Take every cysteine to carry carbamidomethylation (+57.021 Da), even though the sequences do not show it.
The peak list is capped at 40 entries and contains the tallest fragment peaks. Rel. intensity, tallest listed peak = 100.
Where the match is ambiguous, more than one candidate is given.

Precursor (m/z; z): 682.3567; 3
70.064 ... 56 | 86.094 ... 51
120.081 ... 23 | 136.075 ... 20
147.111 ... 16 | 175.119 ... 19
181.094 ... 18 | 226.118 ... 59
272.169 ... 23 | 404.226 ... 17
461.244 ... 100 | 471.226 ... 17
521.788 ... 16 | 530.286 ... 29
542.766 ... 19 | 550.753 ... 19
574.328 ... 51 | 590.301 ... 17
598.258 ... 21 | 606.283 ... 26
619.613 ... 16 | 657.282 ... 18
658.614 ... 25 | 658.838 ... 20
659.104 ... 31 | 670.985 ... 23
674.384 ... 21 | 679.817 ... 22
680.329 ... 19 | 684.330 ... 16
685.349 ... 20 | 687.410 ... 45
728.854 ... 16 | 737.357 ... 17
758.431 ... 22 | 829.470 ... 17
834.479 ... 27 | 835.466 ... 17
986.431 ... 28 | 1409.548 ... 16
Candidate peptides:
1. RPTEICDNPQFIIGGATR - fairly confident
Mods: only the fixed ones | Elemental formula: C87H141N27O28S | Calculated monoisotopic mass: 2044.0160 Da | Precursor mass error: +15.8 ppm | Intensity explained: 51% | Bond coverage: 7 of 17 | Observed mass: 2044.048 Da | Stretches of unproven order: R1-N8, P9-Q10, G15-T17
What each peak is: y(5) 461.244; int(PQ) 226.118; immonium P 70.064; y(6) 574.328; immonium L/I 86.094; y(7) 687.410; b(8) 986.431; y(8) 834.479; b(10)^2 606.283; immonium F 120.081; b(11)^2 679.817; y(1) 175.119; y(4) 404.226; y(10)-NH3^2 521.788

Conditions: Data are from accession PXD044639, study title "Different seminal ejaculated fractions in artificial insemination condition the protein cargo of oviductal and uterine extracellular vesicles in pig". The biological source of the sample is Sus scrofa domesticus. Oviductal flushing EVs isolated by serial ultracentrifugation; in-solution trypsin digestion with ProteaseMax, DTT/IAA; AdvanceBio Peptide Mapping C18 column, 0–40% acetonitrile gradient; Agilent 6550 Q-TOF, positive ESI, auto MS/MS. The sample: strain: Large White x Landrace crossbred sows; time: day 6 after onset of estrus or insemination; method: Agilent 6550 Q-TOF, reversed-phase C18, positive ESI, auto MS/MS. Digestion protease: trypsin. The fragmentation method was CID.